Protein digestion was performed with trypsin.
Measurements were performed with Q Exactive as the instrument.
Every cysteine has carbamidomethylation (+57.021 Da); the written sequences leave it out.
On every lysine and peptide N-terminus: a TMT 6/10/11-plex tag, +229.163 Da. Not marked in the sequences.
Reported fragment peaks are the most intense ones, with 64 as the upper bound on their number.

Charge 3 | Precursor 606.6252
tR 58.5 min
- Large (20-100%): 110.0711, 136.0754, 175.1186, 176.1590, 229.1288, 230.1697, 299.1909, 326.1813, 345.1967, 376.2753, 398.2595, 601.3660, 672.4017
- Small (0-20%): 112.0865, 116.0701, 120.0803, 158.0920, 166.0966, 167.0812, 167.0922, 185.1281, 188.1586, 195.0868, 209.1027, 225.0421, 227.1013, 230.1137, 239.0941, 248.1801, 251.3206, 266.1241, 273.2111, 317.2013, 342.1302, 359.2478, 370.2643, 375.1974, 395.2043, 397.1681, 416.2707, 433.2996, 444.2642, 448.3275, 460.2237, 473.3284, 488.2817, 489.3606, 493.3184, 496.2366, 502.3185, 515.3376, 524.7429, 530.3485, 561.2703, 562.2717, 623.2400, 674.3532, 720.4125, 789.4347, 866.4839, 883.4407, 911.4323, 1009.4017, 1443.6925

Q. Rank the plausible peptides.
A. S(ph)VPEDDGHALLAER
Confidence: 99%
Next best: none found

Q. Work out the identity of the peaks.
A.
| m/z | ion |
|---|---|
| 110.0711 | H immonium |
| 112.0865 | R-NH3 immonium |
| 158.0920 | y1-NH3 |
| 175.1186 | y1 |
| 230.1697 | tag ion |
| 266.1241 | int GHA |
| 342.1302 | int PED |
| 375.1974 | y3 |
| 397.1681 | b1 |
| 398.2595 | b2-H3PO4 |
| 488.2817 | y4 |
| 496.2366 | b2 |
| 524.7429 | b8-H3PO4^2+ |
| 601.3660 | y5 |
| 672.4017 | y6 |
| 866.4839 | y8 |
| 911.4323 | b7-H3PO4 |
| 1009.4017 | b7 |